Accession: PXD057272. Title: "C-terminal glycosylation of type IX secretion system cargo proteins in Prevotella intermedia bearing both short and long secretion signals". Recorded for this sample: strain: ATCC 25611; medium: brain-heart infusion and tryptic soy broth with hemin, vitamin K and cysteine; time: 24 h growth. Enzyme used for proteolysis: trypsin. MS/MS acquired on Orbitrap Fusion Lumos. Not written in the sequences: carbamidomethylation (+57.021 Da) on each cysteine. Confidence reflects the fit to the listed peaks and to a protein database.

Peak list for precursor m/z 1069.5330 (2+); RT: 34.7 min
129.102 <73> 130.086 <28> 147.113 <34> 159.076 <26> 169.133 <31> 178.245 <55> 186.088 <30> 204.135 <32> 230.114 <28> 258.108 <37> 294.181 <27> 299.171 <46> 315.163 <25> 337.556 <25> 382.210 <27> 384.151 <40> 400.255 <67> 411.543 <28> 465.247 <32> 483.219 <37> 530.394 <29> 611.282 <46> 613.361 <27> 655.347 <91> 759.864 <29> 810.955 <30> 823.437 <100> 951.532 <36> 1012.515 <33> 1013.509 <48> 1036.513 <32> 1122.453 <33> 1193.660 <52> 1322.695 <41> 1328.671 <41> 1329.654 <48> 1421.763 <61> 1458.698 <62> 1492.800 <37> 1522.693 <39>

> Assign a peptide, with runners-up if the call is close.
{"ASETQEAVELEKPAPYTFK": "very strong, 99%"}

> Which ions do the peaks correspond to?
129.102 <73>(y1-H2O) 130.086 <28>(y1-NH3) 147.113 <34>(y1) 159.076 <26>(b2) 169.133 <31>(unassigned) 178.245 <55>(unassigned) 186.088 <30>(unassigned) 204.135 <32>(unassigned) 230.114 <28>(unassigned) 258.108 <37>(unassigned) 294.181 <27>(y2) 299.171 <46>(unassigned) 315.163 <25>(unassigned) 337.556 <25>(unassigned) 382.210 <27>(unassigned) 384.151 <40>(unassigned) 400.255 <67>(unassigned) 411.543 <28>(unassigned) 465.247 <32>(unassigned) 483.219 <37>(unassigned) 530.394 <29>(unassigned) 611.282 <46>(unassigned) 613.361 <27>(unassigned) 655.347 <91>(y5) 759.864 <29>(unassigned) 810.955 <30>(unassigned) 823.437 <100>(y7) 951.532 <36>(y8) 1012.515 <33>(unassigned) 1013.509 <48>(unassigned) 1036.513 <32>(unassigned) 1122.453 <33>(unassigned) 1193.660 <52>(y10) 1322.695 <41>(y11) 1328.671 <41>(unassigned) 1329.654 <48>(unassigned) 1421.763 <61>(y12) 1458.698 <62>(unassigned) 1492.800 <37>(y13) 1522.693 <39>(unassigned)

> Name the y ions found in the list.
y1, y2, y5, y7, y8, y10, y11, y12 and y13.

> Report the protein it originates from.
Trigger factor (tig, A0A2D3NDJ2), residues 92 to 110; it is shared, with other genes numbering 1.

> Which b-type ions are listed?
b2.

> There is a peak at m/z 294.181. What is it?
The ion observed at m/z 294.181 is y2. It represents the last 2 residues (FK), charge 1+.